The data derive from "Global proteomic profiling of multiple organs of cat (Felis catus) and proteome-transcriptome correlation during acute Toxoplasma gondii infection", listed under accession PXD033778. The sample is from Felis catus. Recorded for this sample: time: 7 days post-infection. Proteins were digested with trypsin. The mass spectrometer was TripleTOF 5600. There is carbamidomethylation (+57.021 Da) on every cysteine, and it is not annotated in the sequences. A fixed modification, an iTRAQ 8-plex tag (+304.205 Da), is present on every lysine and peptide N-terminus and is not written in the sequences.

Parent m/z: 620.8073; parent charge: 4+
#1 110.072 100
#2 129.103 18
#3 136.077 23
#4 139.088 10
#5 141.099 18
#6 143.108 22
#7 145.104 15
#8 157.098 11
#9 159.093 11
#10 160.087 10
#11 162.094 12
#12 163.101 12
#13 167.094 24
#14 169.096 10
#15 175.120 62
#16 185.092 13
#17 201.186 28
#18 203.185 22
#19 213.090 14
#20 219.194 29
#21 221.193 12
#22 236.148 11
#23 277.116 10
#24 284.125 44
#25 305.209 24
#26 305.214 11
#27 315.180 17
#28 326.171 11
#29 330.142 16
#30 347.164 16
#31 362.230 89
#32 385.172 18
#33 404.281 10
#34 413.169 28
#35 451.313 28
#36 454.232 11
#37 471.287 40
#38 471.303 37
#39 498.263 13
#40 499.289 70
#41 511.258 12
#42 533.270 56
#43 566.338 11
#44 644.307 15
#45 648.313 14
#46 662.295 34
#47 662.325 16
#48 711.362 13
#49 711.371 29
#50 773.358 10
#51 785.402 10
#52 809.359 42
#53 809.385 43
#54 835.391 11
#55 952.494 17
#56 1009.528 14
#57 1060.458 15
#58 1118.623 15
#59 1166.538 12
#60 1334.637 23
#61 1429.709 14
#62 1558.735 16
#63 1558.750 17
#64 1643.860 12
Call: GHPDLQGHPADEIFESVGDR, 99%
Precursor mass error: -1.4 ppm | Intensity explained: 54% | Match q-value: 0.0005 | Taxon: Felis catus | Stretches of unproven order: P3-D4, L5-G7, P9-A10, F14-E15, S16-V17, G18-D19
Assignments: 110.072 (immonium H), 129.103 (internal VG-CO), 157.098 (internal VG), 169.096 (internal PA), 175.120 (y1), 277.116 (internal FE), 284.125 (internal PAD), 305.214 (cleaved tag), 326.171 (internal PDL), 330.142 (y3-NH3), 347.164 (y3), 362.230 (b1), 413.169 (internal PADE), 454.232 (internal PDLQ), 471.303 (a2), 499.289 (b2), 533.270 (y5), 644.307 (y6-H2O), 648.313 (internal PDLQGH), 711.371 (b4), 809.385 (y7), 1009.528 (b7), 1166.538 (y10), 1334.637 (y12), 1429.709 (b11), 1558.750 (b12)